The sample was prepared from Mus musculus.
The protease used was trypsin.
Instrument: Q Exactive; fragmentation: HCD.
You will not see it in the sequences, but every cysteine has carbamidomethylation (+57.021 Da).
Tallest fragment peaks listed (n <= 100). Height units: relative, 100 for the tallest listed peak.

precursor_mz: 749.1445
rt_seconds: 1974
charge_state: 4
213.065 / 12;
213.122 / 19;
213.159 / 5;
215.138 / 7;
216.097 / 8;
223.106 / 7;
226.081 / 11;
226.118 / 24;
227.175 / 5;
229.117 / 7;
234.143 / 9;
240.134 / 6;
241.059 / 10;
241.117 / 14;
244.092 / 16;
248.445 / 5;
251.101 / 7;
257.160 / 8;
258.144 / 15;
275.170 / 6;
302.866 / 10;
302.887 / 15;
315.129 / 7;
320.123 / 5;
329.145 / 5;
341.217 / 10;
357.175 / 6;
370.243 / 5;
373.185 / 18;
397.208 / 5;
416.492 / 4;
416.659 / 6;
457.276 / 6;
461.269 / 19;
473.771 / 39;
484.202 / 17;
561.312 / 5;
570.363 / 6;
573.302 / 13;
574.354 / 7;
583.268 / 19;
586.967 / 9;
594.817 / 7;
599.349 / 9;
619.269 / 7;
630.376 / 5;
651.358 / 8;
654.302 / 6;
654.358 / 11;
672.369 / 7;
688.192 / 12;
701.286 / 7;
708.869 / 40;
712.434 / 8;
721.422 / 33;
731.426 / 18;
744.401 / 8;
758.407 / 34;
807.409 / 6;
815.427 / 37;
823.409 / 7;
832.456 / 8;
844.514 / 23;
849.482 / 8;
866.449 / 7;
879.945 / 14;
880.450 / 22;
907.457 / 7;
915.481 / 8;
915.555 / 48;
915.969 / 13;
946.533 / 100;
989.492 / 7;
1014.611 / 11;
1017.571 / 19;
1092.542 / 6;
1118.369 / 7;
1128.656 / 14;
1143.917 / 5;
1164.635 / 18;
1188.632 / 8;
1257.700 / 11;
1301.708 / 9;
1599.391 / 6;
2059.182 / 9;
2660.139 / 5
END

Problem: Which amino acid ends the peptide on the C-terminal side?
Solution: The residue is lysine (K).

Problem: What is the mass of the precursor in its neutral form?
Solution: The calculation (m/z − 1.00728) × 4 returns 2992.549 Da.

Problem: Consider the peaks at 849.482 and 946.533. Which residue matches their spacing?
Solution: With a residue mass of 97.053, proline (P) matches the gap of 97.051.

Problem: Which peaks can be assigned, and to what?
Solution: 275.17: y2, 461.27: y4, 574.35: y5, 721.42: y6, 849.48: y7, 946.53: y8, 473.77: y8++, 1017.57: y9, 1164.64: y10, 257.16: b3, 370.24: b4, 457.28: b5, 570.36: b6, 1188.63: b11, 594.82: b11++, 1301.71: b12, 651.36: b12++, 708.87: b13++, 758.41: b14++, 815.43: b15++, 879.95: b16++, 586.97: b16+++, 807.41: b22+++, 258.14: y2-NH3, 832.46: y7-NH3, 240.13: b3-NH3, 341.22: b7-NH3++, 216.10: int. NE-CO, 226.08: int. NE-H2O, 226.12: int. PQ, 227.18: int. LI, 229.12: int. DL, 244.09: int. NE, 315.13: int. NEA, 329.15: int. DVN, 373.19: int. PQF, 573.30: int. PQFLS, 672.37: int. PQFLSV, 880.45: b16++ M+1

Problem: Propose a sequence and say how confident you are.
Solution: KAGLSLKDM[Oxidation]DLIDVNEAFAPQFLSVQK
Confidence in the match: high, 99%